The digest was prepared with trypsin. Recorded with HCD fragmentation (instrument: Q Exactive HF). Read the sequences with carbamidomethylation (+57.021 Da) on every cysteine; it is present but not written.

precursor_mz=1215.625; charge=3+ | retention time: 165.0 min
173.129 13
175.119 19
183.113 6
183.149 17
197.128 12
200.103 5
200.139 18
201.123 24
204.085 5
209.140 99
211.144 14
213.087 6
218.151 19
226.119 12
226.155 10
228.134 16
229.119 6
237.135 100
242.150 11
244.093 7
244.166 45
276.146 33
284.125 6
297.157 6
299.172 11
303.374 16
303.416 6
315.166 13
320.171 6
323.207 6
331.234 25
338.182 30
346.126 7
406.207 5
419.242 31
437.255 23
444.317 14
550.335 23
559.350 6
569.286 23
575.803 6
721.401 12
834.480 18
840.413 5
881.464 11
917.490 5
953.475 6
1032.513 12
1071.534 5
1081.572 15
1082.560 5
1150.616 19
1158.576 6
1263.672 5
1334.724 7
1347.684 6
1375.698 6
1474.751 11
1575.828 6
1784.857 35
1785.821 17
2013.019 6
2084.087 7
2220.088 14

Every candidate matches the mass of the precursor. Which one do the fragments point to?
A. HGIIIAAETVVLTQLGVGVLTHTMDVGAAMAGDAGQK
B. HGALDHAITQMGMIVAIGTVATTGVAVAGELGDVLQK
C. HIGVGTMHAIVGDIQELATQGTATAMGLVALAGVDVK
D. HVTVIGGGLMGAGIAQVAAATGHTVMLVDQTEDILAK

Choose D, HVTVIGGGLMGAGIAQVAAATGHTVMLVDQTEDILAK.

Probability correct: 90%
Annotated peaks: int(AQ) = 200.103, y2-18 = 200.139, y2-17 = 201.123, a2 = 209.140, y2 = 218.151, int(QV) = 228.134, int(DI) = 229.119, b2 = 237.135, int(AGI) = 242.150, int(DQ) = 244.093, int(AQV) = 299.172, int(AAAT) = 315.166, b3-18 = 320.171, y3 = 331.234, b3 = 338.182, int(TED) = 346.126, b4-18 = 419.242, b4 = 437.255, y4 = 444.317, b5 = 550.335, y5 = 559.350, b13^2 = 575.803, b8 = 721.401, b9 = 834.480, y8 = 917.490, y9 = 1032.513, b13 = 1150.616, b14 = 1263.672, b15 = 1334.724, y12 = 1375.698, y14 = 1575.828, y19 = 2013.019, y20 = 2084.087